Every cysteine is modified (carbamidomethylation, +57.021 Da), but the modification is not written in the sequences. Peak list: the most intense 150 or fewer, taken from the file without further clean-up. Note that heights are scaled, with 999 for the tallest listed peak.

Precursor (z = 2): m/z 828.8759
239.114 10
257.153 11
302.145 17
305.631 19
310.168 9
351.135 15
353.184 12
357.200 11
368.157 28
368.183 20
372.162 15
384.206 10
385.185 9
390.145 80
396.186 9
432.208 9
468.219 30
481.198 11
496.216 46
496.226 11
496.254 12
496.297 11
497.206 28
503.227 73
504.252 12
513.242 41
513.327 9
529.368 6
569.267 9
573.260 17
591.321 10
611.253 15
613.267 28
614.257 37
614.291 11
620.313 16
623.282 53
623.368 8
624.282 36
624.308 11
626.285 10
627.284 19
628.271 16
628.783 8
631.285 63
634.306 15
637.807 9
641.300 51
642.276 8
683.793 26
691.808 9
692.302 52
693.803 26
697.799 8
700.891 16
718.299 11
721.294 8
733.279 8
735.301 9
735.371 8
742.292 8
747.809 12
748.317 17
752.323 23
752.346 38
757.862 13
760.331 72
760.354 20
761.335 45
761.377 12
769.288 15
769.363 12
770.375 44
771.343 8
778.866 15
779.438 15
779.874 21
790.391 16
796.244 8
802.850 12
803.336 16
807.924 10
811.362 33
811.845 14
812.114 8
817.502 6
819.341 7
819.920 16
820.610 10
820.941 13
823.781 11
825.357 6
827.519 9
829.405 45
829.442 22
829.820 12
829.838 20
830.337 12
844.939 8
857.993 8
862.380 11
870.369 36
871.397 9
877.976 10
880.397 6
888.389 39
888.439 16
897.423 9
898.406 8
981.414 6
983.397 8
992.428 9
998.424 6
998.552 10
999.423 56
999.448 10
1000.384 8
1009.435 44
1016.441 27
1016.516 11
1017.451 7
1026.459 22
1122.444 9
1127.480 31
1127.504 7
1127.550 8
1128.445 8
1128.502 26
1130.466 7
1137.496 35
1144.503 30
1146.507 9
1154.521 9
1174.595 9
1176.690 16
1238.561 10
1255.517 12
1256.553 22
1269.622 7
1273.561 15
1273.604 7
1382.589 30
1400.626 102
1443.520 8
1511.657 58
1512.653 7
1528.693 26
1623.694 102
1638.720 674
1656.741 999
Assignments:
239.11,b2-H2O
368.16,b3-NH3
385.19,b3
390.15,y2
496.22,b4-NH3
503.23,y3
513.24,b4
614.26,y4-NH3
623.28,b5-H2O
624.28,b5-H2O iso1
628.27,y9-NH3^2
631.29,y4
641.30,b5
691.81,y10-H2O^2
692.30,y10-NH3^2
752.32,b6-NH3
760.33,y5
761.34,y5 iso1
769.36,b6
779.87,precursor-H3PO4^2
870.37,y6-H2O
880.40,b7-NH3
888.39,y6
897.42,b7
998.42,y7-H2O
999.42,y7-NH3
1009.44,b8-NH3
1016.44,y7
1017.45,y7 iso1
1026.46,b8
1127.48,y8-NH3
1137.50,b9-NH3
1144.50,y8
1154.52,b9
1400.63,y10
1511.66,y11-NH3
1512.65,y11-NH3 iso1
1528.69,y11
1656.74,precursor
Peptide: QQQQQQQEQLY[Phospho]K (prob. 0.99)
Modifications: phosphorylation on Y11
Share of listed intensity explained: 51%
Bonds covered: 10 of 11
Protein: Protein PRRC2B (PRRC2B, Q5JSZ5)
Species: Homo sapiens
Measured neutral mass: 1655.737 Da
Stretches of unproven order: Y11-K12

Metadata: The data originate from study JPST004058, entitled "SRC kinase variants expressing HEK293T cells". This one is from Homo sapiens. Sample details: strain: HEK293T; material: cell lysate; extract: TiO2 phosphopeptide enrichment. Digest: trypsin.